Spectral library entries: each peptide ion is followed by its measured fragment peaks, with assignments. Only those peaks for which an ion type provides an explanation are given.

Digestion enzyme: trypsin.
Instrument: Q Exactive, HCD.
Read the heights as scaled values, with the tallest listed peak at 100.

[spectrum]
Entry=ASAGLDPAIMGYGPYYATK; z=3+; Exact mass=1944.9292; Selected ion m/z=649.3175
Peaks
1150.527:13 <y10>
1019.482:36 <y9>
962.466:11 <y8>
799.401:29 <y7>
796.419:13 <b9>
742.379:15 <y6>
683.338:17 <b8>
665.321:7 <b8-H2O>
645.327:6 <y5>
515.246:13 <b6>
497.238:7 <b6-H2O>
482.262:16 <y4>
357.177:15 <AGLD internal>
319.198:14 <y3>
318.146:7 <YGP internal>
286.140:7 <GLD internal>
284.125:13 <DPA internal>
282.181:11 <PAI internal>
261.124:9 <PY internal>
248.160:8 <y2>
233.128:13 <PY-CO internal>
229.119:5 <LD internal>
213.087:7 <DP internal>
212.104:10 <b3-H2O>
173.093:5 <AT internal>
169.097:22 <PA internal>
159.076:12 <b2>
155.081:7 <GP internal>
147.113:15 <y1>
141.102:10 <PA-CO internal>
136.076:100 <imm. Y>
130.086:7 <y1-NH3>
129.102:30 <y1-H2O>
127.087:12 <GP-CO internal>
Estimated confidence: near certain

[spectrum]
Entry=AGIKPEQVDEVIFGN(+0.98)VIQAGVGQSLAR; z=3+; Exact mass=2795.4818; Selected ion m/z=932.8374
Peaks
1517.803:36 <y15>
1370.737:31 <y14>
1313.723:21 <y13>
1279.675:32 <b12>
1166.604:79 <b11>
1099.619:100 <y11>
1067.544:44 <b10>
986.541:78 <y10>
938.504:22 <b9>
858.481:56 <y9>
787.440:81 <y8>
724.404:32 <b7>
631.356:43 <y6>
534.271:33 <b10++>
446.274:16 <y4>
370.248:19 <b4>
344.146:19 <VDE internal>
245.076:23 <DE internal>
242.150:15 <b3>
175.119:33 <y1>
120.081:81 <imm. F>
Estimated confidence: very likely